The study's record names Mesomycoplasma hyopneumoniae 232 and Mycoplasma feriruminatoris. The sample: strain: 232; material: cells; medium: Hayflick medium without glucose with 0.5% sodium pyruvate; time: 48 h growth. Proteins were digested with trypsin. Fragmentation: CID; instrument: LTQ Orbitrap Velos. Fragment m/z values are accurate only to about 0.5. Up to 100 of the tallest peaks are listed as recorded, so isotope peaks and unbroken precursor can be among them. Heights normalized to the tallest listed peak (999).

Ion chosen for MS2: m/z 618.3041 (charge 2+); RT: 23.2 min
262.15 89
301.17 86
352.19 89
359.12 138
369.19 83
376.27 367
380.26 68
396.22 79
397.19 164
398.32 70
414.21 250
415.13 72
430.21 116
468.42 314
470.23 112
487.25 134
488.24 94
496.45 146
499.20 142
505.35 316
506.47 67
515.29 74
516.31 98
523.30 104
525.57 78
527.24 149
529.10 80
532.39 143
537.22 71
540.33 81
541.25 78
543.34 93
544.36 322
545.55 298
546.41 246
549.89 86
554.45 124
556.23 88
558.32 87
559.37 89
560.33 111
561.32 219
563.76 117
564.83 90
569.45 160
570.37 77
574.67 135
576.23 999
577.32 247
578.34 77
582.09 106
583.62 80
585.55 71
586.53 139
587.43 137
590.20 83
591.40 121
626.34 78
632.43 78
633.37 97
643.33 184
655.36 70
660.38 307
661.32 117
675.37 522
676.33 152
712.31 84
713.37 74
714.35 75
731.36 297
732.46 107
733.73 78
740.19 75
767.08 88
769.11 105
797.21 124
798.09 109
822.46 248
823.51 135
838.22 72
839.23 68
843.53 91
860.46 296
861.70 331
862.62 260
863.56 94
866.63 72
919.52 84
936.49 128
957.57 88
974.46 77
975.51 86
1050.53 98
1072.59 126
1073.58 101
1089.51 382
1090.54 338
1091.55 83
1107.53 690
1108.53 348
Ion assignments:
- y2, 262.15
- y3, 376.27
- b4-H2O, 396.22
- b4-NH3, 397.19
- b4, 414.21
- b4 isotope, 415.13
- y4-H2O, 487.25
- y4, 505.35
- y4 isotope, 506.47
- b5-H2O, 543.34
- y10^2, 554.45
- y5-H2O, 558.32
- b5, 561.32
- y5, 576.23
- y5 isotope, 577.32
- a6, 632.43
- b6-NH3, 643.33
- b6, 660.38
- b6 isotope, 661.32
- y6, 675.37
- y6 isotope, 676.33
- b7-NH3, 714.35
- b7, 731.36
- b7 isotope, 732.46
- y7, 822.46
- y7 isotope, 823.51
- b8, 860.46
- y8, 936.49
- b9, 974.46
- y9, 1050.53
- b10, 1089.51
- y10, 1107.53
- y10 isotope, 1108.53
Peptide matches:
* KGNNFVAENDK, 0.99
Modified residues: none
Formula: C52H82N16O19
Calculated mass: 1234.5942 Da
Mass error: -0.5 ppm
Share of listed intensity explained: 49%
Bonds covered: 10 of 10
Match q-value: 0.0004
Protein match: Isoleucine--tRNA ligase (ileS, Q602B7)
Location: 216-226
Taxon: Mesomycoplasma hyopneumoniae
Neutral mass: 1234.594 Da
Stretches of unproven order: none